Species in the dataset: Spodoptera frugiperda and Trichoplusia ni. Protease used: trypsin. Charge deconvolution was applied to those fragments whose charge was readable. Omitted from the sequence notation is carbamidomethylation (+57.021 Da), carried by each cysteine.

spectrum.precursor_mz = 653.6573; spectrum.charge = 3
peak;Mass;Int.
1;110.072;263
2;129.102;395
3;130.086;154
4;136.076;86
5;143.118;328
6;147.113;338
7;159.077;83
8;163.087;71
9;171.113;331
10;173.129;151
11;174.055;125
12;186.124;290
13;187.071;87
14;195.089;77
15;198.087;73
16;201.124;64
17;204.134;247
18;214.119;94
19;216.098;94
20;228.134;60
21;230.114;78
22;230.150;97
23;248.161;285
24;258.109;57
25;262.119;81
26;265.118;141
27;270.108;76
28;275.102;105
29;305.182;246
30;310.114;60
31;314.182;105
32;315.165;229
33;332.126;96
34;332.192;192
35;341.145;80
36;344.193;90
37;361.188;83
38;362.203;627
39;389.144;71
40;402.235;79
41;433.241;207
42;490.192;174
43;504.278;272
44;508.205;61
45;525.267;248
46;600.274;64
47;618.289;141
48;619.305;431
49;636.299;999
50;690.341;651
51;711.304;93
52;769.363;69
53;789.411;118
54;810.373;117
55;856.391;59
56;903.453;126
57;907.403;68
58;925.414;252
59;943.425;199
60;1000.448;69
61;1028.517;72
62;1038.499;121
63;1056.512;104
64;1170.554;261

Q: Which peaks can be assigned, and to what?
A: y1 147.113, y2 204.134, y3 332.192, y4 433.241, y5 504.278, y6 619.305, y7 690.341, y8 789.411, y9 903.453, b2 171.113, b3 361.188, b7 769.363, b8 856.391, b9 943.425, b10 1056.512, b11 1170.554, y1-H2O 129.102, y1-NH3 130.086, y2-H2O 186.124, y3-H2O 314.182, y3-NH3 315.165, b9-H2O 925.414, b10-H2O 1038.499, a2 143.118, a10 1028.517, AD-CO internal 159.077, SI-CO internal 173.129, AD internal 187.071, GH internal 195.089, SI internal 201.124, NV internal 214.119, IN internal 228.134, TQ internal 230.114, ADA internal 258.109, AW[+3.9949] internal 262.119, GHD internal 310.114, immonium H 110.072

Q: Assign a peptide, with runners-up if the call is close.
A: VAW[+3.9949]VGHDSSINVADATQGK
Certainty: 90%

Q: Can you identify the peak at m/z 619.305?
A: Peak at m/z 619.305, assigned y6: the last 6 residues (DATQGK), charge 1+.